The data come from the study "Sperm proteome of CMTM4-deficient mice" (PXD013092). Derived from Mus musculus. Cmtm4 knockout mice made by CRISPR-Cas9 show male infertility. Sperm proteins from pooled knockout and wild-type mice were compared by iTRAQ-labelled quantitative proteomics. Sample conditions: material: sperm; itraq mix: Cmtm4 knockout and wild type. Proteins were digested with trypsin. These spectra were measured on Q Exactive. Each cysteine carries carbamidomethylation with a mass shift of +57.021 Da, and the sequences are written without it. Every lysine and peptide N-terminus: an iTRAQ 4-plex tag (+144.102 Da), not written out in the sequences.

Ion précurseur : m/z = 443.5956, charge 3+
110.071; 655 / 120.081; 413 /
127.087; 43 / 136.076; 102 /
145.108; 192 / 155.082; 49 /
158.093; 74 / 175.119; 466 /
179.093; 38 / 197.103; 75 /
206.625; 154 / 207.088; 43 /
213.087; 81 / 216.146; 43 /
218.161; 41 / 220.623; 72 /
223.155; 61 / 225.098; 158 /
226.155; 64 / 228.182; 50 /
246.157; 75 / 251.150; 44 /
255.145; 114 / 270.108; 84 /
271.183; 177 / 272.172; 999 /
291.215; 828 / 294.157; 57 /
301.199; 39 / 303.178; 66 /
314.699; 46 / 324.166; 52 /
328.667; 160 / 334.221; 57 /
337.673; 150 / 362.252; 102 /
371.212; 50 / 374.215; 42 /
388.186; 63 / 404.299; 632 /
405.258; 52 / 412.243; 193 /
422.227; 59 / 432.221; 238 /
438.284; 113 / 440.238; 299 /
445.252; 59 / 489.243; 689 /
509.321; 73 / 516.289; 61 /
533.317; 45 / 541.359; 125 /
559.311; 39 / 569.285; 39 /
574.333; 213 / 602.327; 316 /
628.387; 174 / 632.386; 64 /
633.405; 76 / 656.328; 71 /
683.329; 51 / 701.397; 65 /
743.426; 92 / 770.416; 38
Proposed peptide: TADGIVSHLK
Probability correct: 0.99
Modifications: only the fixed ones; Elemental formula: C53[13C]6H101N15[15N]2O17; Calculated monoisotopic mass: 1327.7703 Da; Intensity explained: 50%; Bonds covered: 8 of 9; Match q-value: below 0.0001; Protein's organism: Mus musculus; Measured neutral mass: 1327.765 Da; Residues whose order the peaks leave open: A2-D3
Ions assigned:
291.22 → y1
489.24 → b4
110.07 → imm H
404.30 → y2
602.33 → b5
432.22 → b3
574.33 → a5
145.11 → intact tag
271.18 → y3++
628.39 → y4
225.10 → internal SH
541.36 → y3
197.10 → internal SH-CO
246.16 → b1
701.40 → b6
223.16 → internal HL-CO
324.17 → internal VSH
314.70 → y4++
533.32 → y9-H2O++
251.15 → internal HL
207.09 → internal SH-H2O
218.16 → a1
770.42 → b7-H2O